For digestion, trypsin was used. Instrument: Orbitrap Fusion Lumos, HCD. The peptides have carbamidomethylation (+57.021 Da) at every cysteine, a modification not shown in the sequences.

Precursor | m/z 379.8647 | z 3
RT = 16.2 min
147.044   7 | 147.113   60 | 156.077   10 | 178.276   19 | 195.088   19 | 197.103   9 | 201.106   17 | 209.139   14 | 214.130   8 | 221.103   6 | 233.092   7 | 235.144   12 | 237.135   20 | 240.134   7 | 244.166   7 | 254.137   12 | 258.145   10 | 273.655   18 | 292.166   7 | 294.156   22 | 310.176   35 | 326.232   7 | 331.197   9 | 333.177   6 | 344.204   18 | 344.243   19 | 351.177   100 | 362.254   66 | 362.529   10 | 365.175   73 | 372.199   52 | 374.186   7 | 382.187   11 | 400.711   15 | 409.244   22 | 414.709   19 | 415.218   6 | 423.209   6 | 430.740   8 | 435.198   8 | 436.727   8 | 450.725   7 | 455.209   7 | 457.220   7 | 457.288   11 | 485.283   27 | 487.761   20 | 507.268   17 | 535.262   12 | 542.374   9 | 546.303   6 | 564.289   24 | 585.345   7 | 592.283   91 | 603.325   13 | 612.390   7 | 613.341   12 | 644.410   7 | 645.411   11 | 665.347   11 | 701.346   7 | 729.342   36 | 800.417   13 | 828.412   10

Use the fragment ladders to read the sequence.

Precursor at m/z 379.8647 and 3+, hence neutral mass 1136.572 Da.

The y series is read from the C-terminus and starts from water plus a proton (19.018):
y1 147.113: +128.095 = K
y2 310.176: +163.063 = Y
y3 409.244: +99.068 = V
y4 546.303: +137.059 = H
y5 603.325: +57.022 = G
Gap from the last y ion to MH+: 534.25 = an open gap

b series read N-terminus first; origin at a proton (1.007):
b2 214.130: +213.123 = possibly G + R, or N + V
b4 372.199: +158.069 = possibly A + S, or G + T
b5 535.262: +163.063 = Y
b6 592.283: +57.021 = G
b7 729.342: +137.059 = H
b8 828.412: +99.070 = V
(MH+ - H2O) less the final b ion: 291.16 = possibly K + Y

So far the sequence reads {213.123}{158.069}YGHVYK, with masses in place of the unread parts.

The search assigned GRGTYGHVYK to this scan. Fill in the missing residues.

213.123 Da is GR, whose residues add up to 213.123.
158.069 Da is GT, whose residues add up to 158.069.
The peptide's calculated mass is 1136.573 Da.

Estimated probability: 0.99
Labelled peaks: y1 (147.113) | y2 (310.176) | y3 (409.244) | y4 (546.303) | y4++ (273.655) | y5 (603.325) | b2 (214.130) | b4 (372.199) | b5 (535.262) | b6 (592.283) | b7 (729.342) | b7++ (365.175) | b8 (828.412) | b8++ (414.709) | y2-H2O (292.166) | b2-NH3 (197.103) | a4 (344.204) | a5 (507.268) | a6 (564.289) | a7 (701.346) | a8 (800.417) | precursor-NH3+++ (374.186) | internal GH (195.088) | internal HV-CO (209.139) | internal HV (237.135) | internal GHV (294.156) | internal YGHV (457.220)